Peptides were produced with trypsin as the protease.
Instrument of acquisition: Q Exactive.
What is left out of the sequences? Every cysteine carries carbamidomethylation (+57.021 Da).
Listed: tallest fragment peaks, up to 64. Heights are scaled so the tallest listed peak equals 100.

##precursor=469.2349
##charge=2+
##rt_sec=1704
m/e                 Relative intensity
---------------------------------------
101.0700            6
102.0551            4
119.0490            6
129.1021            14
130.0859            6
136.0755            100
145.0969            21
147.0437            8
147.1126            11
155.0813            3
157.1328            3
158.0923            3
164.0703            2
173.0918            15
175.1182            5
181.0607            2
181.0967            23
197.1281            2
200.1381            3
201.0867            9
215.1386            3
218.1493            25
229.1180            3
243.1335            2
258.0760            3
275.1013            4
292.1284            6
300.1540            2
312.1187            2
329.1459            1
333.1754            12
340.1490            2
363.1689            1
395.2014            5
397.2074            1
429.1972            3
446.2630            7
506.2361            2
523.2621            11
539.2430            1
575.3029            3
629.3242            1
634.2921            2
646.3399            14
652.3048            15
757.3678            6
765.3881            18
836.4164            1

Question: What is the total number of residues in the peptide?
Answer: The peptide is 8 residues long.

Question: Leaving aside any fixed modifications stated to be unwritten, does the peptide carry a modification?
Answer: No modifications to list.

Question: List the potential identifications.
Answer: YQAEIDAK
ID confidence: 99%

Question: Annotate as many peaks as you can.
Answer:
101.0700 → immonium Q
102.0551 → immonium E
129.1021 → y1-H2O
130.0859 → y1-NH3
136.0755 → immonium Y
147.1126 → y1
173.0918 → int(AE-CO)
200.1381 → y2-H2O
201.0867 → int(AE)
215.1386 → int(EI-CO)
218.1493 → y2
229.1180 → int(ID)
243.1335 → int(EI)
275.1013 → b2-NH3
292.1284 → b2
300.1540 → int(IDA)
329.1459 → int(QAE)
333.1754 → y3
363.1689 → b3
429.1972 → int(AEID)
446.2630 → y4
575.3029 → y5
646.3399 → y6
757.3678 → y7-NH3